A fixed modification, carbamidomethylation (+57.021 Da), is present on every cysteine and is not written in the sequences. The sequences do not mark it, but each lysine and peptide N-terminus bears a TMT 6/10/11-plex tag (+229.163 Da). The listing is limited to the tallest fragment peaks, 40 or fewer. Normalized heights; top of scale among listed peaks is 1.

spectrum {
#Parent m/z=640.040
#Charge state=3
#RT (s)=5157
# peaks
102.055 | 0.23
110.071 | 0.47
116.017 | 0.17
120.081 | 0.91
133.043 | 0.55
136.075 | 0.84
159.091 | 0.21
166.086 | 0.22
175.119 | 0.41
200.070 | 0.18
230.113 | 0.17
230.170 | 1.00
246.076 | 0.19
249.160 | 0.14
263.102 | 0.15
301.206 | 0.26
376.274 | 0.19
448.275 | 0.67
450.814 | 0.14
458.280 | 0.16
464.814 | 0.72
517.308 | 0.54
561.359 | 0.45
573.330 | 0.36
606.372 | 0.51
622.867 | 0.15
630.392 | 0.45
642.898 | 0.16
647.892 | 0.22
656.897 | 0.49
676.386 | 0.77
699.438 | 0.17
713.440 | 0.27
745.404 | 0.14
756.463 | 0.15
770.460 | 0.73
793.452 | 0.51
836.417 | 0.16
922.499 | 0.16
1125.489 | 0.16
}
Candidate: VELKPGETLNVNF (very strong)
Modifications: only the fixed ones
Calculated monoisotopic mass: 1917.0977 Da
Share of listed intensity explained: 40%
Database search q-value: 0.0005
Protein: Complement C3 (C3, Q2UVX4)
Location: 461-473
Taxon: Bos taurus
Order not shown by the fragments: V1-E2, L3-K4, P5-G6, V11-N12
Labelled peaks: cleaved tag = 230.170, immonium F = 120.081, b10²⁺ = 770.460, b4²⁺ = 464.814, b7²⁺ = 606.372, b8²⁺ = 656.897, b9²⁺ = 713.440, immonium E = 102.055, b8-H2O²⁺ = 647.892, y1 = 166.086, y7 = 836.417, b2 = 458.280, y2-NH3 = 263.102

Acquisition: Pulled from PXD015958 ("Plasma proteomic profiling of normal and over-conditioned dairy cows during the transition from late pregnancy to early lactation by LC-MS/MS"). Biological source: Bos taurus. The study asks how the plasma proteome of dairy cows changes during the transition from late pregnancy to early lactation, and whether it differs between over-conditioned (high body condition score) and normal cows. Plasma from 5 cows per group at days -49, +7 and +21 relative to calving was measured by TMT 10plex quantitative proteomics, with a pooled internal standard in each plex. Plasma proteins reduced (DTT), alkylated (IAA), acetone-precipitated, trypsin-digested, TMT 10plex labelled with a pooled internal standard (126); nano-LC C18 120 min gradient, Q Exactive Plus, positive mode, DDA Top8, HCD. Conditions of this sample: strain: Holstein; material: blood plasma. Proteolytic enzyme: trypsin. Acquisition was done on Q Exactive Plus.